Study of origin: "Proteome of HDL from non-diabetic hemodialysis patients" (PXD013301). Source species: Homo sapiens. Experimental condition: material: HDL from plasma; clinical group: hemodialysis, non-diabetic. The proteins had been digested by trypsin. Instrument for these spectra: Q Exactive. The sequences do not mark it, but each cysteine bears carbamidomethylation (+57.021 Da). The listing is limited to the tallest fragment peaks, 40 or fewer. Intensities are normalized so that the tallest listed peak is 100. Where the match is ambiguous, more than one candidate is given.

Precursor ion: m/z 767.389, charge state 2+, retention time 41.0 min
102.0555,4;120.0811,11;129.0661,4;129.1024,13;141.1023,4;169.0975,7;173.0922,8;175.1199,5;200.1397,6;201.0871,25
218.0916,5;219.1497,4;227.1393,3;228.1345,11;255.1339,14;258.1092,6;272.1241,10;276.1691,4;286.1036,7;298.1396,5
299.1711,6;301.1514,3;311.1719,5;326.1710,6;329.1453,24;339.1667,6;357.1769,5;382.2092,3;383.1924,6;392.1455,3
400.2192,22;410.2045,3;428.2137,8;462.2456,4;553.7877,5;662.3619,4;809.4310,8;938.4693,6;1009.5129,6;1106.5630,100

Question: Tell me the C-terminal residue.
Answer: R, that is, arginine.

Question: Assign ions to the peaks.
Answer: 102.0555 Imm-E; 120.0811 Imm-F; 129.0661 int. AG; 141.1023 int. PA-CO; 169.0975 int. PA; 173.0922 a2; 175.1199 y1; 201.0871 b2; 228.1345 int. AGV; 258.1092 int. EAG; 272.1241 b3; 276.1691 y2; 298.1396 int. PAE; 301.1514 a4; 329.1453 b4; 357.1769 int. EAGV; 400.2192 a5; 410.2045 b5-H2O; 428.2137 b5; 462.2456 y3; 553.7877 y9(2+); 662.3619 y5; 809.4310 y6; 938.4693 y7; 1009.5129 y8; 1106.5630 y9

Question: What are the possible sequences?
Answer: AEAGVPAEFSIWTR, 99%

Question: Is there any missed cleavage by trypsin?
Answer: None present.

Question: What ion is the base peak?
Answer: m/z 1106.5630: y9, the last 9 residues (PAEFSIWTR), charge 1+.